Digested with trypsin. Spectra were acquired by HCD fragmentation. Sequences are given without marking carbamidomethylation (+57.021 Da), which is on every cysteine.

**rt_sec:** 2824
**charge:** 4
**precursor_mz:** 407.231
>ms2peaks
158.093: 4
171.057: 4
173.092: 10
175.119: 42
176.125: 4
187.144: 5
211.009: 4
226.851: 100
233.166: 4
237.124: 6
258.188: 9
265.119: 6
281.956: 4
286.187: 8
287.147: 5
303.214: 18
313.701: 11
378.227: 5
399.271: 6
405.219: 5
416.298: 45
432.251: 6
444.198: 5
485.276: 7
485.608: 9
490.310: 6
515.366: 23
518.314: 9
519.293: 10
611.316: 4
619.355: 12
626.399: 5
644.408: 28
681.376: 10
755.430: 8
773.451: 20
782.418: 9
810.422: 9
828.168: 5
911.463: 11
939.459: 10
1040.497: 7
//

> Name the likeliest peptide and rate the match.
ATFRLTYEEVLKR [99%]

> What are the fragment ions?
{"y3": 416.298, "y1": 175.119, "y5": 644.408, "y4": 515.366, "y6": 773.451, "y2": 303.214, "y5-H2O++": 313.701, "b2": 173.092, "y4++": 258.188, "y11+++ isotope": 485.608, "y2-NH3": 286.187, "y11+++": 485.276, "internal TY-CO": 237.124, "internal TY": 265.119, "y3-NH3": 399.271, "y5-H2O": 626.399, "y6-H2O++": 378.227, "y1-NH3": 158.093}

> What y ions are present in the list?
y1, y2, y3, y4, y5, y6 and y11.

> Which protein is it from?
Inter-alpha-trypsin inhibitor heavy chain H1 (ITIH1, A0A9L0S1S1), residues 157 to 169.